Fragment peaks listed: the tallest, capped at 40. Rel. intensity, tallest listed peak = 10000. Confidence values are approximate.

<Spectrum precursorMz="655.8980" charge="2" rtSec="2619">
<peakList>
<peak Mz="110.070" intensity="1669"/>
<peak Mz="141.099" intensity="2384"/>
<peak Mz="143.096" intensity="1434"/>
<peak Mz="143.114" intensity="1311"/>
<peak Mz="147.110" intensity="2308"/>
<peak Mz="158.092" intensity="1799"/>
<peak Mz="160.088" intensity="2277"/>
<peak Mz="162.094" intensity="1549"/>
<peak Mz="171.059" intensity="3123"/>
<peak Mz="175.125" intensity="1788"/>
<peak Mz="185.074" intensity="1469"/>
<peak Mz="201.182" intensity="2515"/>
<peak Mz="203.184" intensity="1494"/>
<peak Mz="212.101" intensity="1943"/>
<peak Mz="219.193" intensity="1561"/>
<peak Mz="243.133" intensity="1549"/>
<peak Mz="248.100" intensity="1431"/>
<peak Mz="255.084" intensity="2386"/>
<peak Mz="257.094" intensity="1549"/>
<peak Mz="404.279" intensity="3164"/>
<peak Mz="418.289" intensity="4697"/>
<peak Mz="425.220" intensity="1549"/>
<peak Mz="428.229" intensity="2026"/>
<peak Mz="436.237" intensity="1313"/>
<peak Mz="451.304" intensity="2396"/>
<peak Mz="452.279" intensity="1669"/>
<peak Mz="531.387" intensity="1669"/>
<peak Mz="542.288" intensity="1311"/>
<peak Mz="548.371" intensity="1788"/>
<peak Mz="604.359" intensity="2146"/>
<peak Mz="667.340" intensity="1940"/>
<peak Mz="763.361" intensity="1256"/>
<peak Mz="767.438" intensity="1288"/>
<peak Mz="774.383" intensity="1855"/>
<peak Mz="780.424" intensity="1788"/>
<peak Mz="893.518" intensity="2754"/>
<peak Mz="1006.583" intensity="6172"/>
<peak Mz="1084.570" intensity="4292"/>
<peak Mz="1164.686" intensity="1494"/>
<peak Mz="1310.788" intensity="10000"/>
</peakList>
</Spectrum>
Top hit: (itraq8)-LLILEYSR
Confidence: high
Modifications: an iTRAQ 8-plex tag on the N-terminus
Theoretical neutral mass: 1309.7912 Da
Precursor mass error: -7.5 ppm
Intensity explained: 18%
From protein: Nardilysin (Nrdc, Q8BHG1)
Residues: 829-836
Assignments: y(1)-NH3 158.092, b(1) 418.289, y(3) 425.220, b(2) 531.387, y(5) 667.340, y(6) 780.424, y(7) 893.518

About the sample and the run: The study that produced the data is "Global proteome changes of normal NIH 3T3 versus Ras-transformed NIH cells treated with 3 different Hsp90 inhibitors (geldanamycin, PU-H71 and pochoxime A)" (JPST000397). Sample species: Mus musculus. Sample details: material: cultured fibroblast cells; time: 24 h treatment; medium: DMEM with 10% fetal bovine serum; mixed in run: normal NIH-3T3 and Ras-transformed NIH-3T3 cells treated with vehicle (DMSO), geldanamycin, PU-H71 or pochoxime A. Digestion: trypsin. Which instrument? TripleTOF 5600.